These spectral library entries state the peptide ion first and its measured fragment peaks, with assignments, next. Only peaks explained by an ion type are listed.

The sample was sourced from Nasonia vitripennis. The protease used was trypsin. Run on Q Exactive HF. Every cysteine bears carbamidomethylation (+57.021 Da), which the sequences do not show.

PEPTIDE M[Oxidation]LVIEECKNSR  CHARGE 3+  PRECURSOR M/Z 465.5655
175.1189; 1000 y(1) / 233.1323; 603 a(2) / 518.2480; 460 y(8)²⁺ / 567.7812; 455 y(9)²⁺ / 444.2289; 367 p-CH4SO³⁺ / 332.6624; 361 y(5)²⁺ / 461.7055; 301 y(7)²⁺ / 452.6978; 290 y(7)-H2O²⁺ / 376.1929; 281 y(3) / 133.0429; 246 Imm-C(cam) /
922.4018; 235 y(7) / 793.3580; 141 y(6) / 102.0552; 137 Imm-E / 504.2880; 132 y(4) / 296.1982; 127 b(3)-CH4SO / 664.3211; 127 y(5) / 261.1257; 119 b(2) / 624.3264; 112 y(10)²⁺ / 112.0875; 104 Imm-R-NH3 / 360.1969; 101 b(3) /
158.0926; 80 y(1)-NH3 / 197.1289; 79 b(2)-CH4SO
How sure: 0.99

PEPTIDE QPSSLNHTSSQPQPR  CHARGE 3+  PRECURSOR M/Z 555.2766
272.1715; 1000 y(2) / 497.2838; 694 y(4) / 799.4081; 245 y(7) / 900.4513; 206 y(8) / 175.1195; 152 y(1) / 712.3645; 141 y(6) / 609.3017; 136 b(6)-H2O / 209.0926; 125 b(2)-NH3 / 249.1458; 101 y(4)²⁺ / 549.2734; 99 p-H2O³⁺ /
373.6839; 89 b(7)-H2O²⁺ / 208.1087; 87 b(2)-H2O / 255.1461; 85 y(2)-NH3 / 198.1239; 84 a(2) / 625.3450; 76 y(5) / 719.8632; 48 y(13)²⁺ / 711.3521; 44 y(13)-NH3²⁺ / 424.2066; 40 b(8)-H2O²⁺ / 519.2650; 39 y(9)²⁺ / 226.1183; 31 b(2) /
935.4269; 31 b(9)-NH3 / 576.2875; 30 y(10)²⁺ / 676.3391; 27 y(12)²⁺ / 624.3128; 26 y(11)-NH3²⁺
How sure: 0.99

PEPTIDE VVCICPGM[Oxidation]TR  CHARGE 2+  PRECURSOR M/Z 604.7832
737.3051; 1000 y(6) / 577.2747; 999 y(5) / 171.1488; 846 a(2) / 359.1738; 648 b(3) / 133.0428; 602 Imm-C(cam) / 246.1264; 577 internal CI-CO / 1010.4185; 453 y(8) / 673.3067; 426 y(6)-CH4SO / 850.3884; 423 y(7) / 946.4219; 402 y(8)-CH4SO /
199.1435; 375 b(2) / 274.1212; 344 internal CI / 513.2771; 322 y(5)-CH4SO / 786.3899; 212 y(7)-CH4SO / 86.0967; 185 Imm-L/I / 434.1520; 177 internal CIC / 369.1555; 140 y(6)²⁺ / 505.7142; 109 y(8)²⁺ / 260.1059; 99 internal VC / 175.1191; 76 y(1) /
472.2560; 71 b(4) / 496.7088; 55 y(8)-H2O²⁺ / 331.1785; 55 a(3) / 373.1882; 55 internal VCI / 276.1670; 25 y(2) / 480.2222; 24 y(4) / 560.2432; 23 y(5)-NH3 / 533.2202; 20 internal VCIC
How sure: 0.99

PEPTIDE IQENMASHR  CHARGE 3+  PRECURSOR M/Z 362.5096
86.0970; 1000 Imm-L/I / 110.0716; 450 Imm-H / 399.2090; 382 y(3) / 470.2499; 307 y(4) / 175.1188; 220 y(1) / 478.2068; 201 y(8)-NH3²⁺ / 104.0531; 193 Imm-M / 84.0450; 144 Imm-E-H2O / 477.7137; 136 y(8)-H2O²⁺ / 715.3294; 119 y(6) /
601.2860; 92 y(5) / 485.2365; 88 b(4) / 312.1763; 73 y(2) / 242.1489; 72 b(2) / 101.0711; 65 Imm-Q / 413.6883; 62 y(7)-H2O²⁺ / 225.1234; 61 b(2)-NH3 / 102.0551; 60 Imm-E / 226.0812; 49 internal EN-H2O / 244.0917; 29 internal EN /
414.1781; 21 y(7)-NH3²⁺ / 200.1090; 19 y(3)²⁺ / 486.7203; 19 y(8)²⁺ / 112.0872; 19 Imm-R-NH3 / 158.0919; 18 y(1)-NH3 / 372.1522; 18 internal QEN / 87.0556; 17 Imm-N / 301.1433; 17 y(5)²⁺ / 239.1142; 17 y(6)³⁺ / 616.2706; 17 b(5)
How sure: 0.99

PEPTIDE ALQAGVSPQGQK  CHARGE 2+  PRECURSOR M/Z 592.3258
871.4607; 1000 y(9) / 800.4267; 971 y(8) / 101.0712; 936 Imm-Q / 644.3350; 835 y(6) / 129.1021; 746 y(1)-H2O / 157.1334; 736 a(2) / 557.3043; 656 y(5) / 491.2575; 580 y(10)-H2O²⁺ / 313.1862; 577 b(3) / 86.0968; 509 Imm-L/I /
185.1281; 392 b(2) / 84.0814; 285 Imm-K-NH3 / 84.0450; 271 Imm-Q-NH3 / 147.1126; 270 y(1) / 982.4995; 241 y(10)-NH3 / 200.1024; 195 internal QA / 384.2217; 155 b(4) / 332.1922; 144 y(3) / 172.1073; 140 internal QA-CO / 743.3993; 134 y(7) /
242.1483; 121 internal LQ / 130.0861; 111 y(1)-NH3 / 341.1811; 56 internal GVSP / 460.2509; 50 y(4) / 285.1919; 43 a(3) / 129.0651; 42 internal AG / 313.1488; 38 internal SPQ / 411.1994; 37 internal PQGQ / 258.1432; 33 y(2)-NH3 / 257.1234; 31 internal QAG
How sure: 0.99